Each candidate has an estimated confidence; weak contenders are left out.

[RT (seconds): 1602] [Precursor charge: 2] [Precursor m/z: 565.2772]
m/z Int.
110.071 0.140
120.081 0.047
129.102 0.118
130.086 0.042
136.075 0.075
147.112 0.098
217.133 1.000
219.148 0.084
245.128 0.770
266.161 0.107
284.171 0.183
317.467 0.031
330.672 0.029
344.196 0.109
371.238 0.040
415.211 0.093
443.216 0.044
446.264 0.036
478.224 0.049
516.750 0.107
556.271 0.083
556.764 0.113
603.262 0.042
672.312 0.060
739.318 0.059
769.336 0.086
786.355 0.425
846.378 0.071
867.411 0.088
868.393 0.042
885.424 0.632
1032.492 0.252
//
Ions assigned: {"147.112": "y1 +K", "284.171": "y2 +H", "415.211": "y3 +M", "672.312": "y5 +EQ", "786.355": "y6 +N", "885.424": "y7 +V", "443.216": "y7++", "1032.492": "y8 +F", "516.750": "y8++", "245.128": "b2 +PF", "344.196": "b3 +V", "846.378": "b7", "129.102": "y1-H2O", "130.086": "y1-NH3", "266.161": "y2-H2O", "867.411": "y7-H2O", "868.393": "y7-NH3", "217.133": "a2", "556.271": "p-H2O++", "556.764": "p-NH3++", "110.071": "immonium H", "120.081": "immonium F"}
Best candidate: PFVNEQMHK [99%]
Modified residues: none; Elemental formula: C50H76N14O14S; Calculated mass: 1128.5386 Da; Precursor error: +1.1 ppm; Backbone bonds with an ion: 7 of 8; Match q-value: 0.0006; Protein match: DNA-directed RNA polymerase subunit beta' (rpoC, A0QS66); Taxon: Mycolicibacterium smegmatis; Precursor neutral mass: 1128.540 Da

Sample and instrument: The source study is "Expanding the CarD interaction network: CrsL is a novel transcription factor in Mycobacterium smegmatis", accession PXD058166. The sample was prepared from Mycolicibacterium smegmatis. Sample conditions: material: cells; genotype: CarD-FLAG; treatment: anhydrotetracycline induction; dose: 1 ng/mL anhydrotetracycline; time: exponential phase (6 h); medium: Middlebrook 7H9 with 0.2% glycerol and 0.05% Tween 80; extract: anti-FLAG immunoprecipitation eluate. Digest: trypsin. The instrument was Orbitrap Fusion Lumos, and the fragmentation method was HCD.